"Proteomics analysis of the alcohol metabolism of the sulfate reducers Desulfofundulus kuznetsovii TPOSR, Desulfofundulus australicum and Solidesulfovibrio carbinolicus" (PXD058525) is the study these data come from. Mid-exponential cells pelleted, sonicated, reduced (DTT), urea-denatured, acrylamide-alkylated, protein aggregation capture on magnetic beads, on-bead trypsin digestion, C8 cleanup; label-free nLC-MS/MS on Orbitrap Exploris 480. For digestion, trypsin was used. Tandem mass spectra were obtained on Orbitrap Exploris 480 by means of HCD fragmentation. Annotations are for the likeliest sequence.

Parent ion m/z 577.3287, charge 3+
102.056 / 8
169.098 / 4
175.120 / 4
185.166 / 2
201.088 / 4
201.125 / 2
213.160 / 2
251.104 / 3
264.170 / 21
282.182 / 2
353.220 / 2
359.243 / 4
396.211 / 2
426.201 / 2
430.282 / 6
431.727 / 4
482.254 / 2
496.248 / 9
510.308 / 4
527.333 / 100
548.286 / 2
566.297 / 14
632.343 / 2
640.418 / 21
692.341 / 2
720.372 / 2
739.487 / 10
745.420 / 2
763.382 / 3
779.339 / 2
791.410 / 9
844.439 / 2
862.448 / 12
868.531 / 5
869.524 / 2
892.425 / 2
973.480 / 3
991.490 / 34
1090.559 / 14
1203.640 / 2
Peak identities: 175.120: y1+ | 359.243: y3+ | 430.282: y4+ | 527.333: y5+ | 264.170: y5++ | 640.418: y6+ | 739.487: y7+ | 868.531: y8+ | 213.160: b2+ | 566.297: b5+ | 720.372: b7+ | 791.410: b8+ | 396.211: b8++ | 862.448: b9+ | 431.727: b9++ | 991.490: b10+ | 496.248: b10++ | 1090.559: b11+ | 1203.640: b12+ | 510.308: y5-NH3+ | 548.286: b5-H2O+ | 844.439: b9-H2O+ | 973.480: b10-H2O+ | 185.166: a2+ | 169.098: PA internal | 201.088: AE internal | 282.182: LPA internal | 353.220: PAIA internal | 426.201: PGAAE internal | 102.056: E immonium
Likeliest peptide: VLDHTPGAAEVLPAIAR - high, 99%
Modified residues: none | Calculated mass: 1728.9523 Da | Share of listed intensity explained: 93% | Cleavages seen: 11 of 16 | From protein: Alpha-hydroxy-acid oxidizing enzyme (C3Y92_10185, A0A4P6HLU6) | Protein positions: 240-256 | Stretches of unproven order: V1-L2, D3-T5, P6-G7, I15-A16